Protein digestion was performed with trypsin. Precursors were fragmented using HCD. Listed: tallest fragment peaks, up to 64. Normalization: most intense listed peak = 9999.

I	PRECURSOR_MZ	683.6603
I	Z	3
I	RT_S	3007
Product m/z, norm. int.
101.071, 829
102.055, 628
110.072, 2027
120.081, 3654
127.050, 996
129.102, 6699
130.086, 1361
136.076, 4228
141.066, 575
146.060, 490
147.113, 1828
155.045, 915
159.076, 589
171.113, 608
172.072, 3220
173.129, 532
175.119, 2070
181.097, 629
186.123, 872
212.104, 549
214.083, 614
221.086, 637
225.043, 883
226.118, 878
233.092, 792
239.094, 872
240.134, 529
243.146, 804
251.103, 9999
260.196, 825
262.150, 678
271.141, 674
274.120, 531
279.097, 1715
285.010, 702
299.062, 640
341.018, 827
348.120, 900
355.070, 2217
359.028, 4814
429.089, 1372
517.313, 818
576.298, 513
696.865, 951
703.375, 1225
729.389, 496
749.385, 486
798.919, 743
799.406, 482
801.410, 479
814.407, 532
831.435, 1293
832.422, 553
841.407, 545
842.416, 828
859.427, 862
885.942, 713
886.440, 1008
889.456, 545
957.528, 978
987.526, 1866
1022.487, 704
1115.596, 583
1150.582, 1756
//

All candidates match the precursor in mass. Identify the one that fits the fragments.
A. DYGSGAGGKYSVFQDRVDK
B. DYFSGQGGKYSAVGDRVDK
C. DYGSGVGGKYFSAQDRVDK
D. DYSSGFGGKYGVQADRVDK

DYSSGFGGKYGVQADRVDK, option D.

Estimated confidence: confident
Ion assignments:
101.071  imm. Q
120.081  imm. F
129.102  y1-H2O
130.086  y1-NH3
136.076  imm. Y
147.113  y1
186.123  int(GK)
243.146  int(GGK)
251.103  a2
279.097  b2
348.120  b3-H2O
517.313  y4
696.865  y13++
703.375  y6
798.919  y15++
814.407  y7-NH3
831.435  y7
842.416  y16++
885.942  y17++
886.440  y17++ isotope
987.526  y9
1150.582  y10